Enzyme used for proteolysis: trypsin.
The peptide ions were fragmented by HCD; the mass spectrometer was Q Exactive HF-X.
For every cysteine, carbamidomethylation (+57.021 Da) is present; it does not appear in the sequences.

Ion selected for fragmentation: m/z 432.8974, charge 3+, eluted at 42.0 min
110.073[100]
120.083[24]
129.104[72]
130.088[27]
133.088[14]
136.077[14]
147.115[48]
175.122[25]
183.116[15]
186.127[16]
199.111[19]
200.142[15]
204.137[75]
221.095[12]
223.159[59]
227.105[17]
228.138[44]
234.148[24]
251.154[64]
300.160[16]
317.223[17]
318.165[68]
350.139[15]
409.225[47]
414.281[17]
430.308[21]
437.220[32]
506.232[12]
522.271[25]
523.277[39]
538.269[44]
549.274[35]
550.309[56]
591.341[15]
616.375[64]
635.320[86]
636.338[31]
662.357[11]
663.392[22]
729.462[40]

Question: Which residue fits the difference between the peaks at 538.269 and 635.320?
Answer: The step is 97.051; proline (P) has residue mass 97.053 and matches it.

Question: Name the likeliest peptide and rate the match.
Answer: AKGYEIPEFSR, 99%

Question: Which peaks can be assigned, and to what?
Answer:
175.122  y1 +R
409.225  y3 +FS
538.269  y4 +E
635.320  y5 +P
318.165  y5++
200.142  b2 +AK
549.274  b5 +GYE
662.357  b6 +I
183.116  b2-NH3
350.139  internal-GYE
120.083  imm(F)
136.077  imm(Y)
Probably mixed in: HLADLLGK, 2+, precursor 433.76. Ions: y1 147.115, y2 204.137, b2 251.154, y3 317.223, y4 430.308, b4 437.220, b5 550.309, y6 616.375, b6 663.392, y7 729.462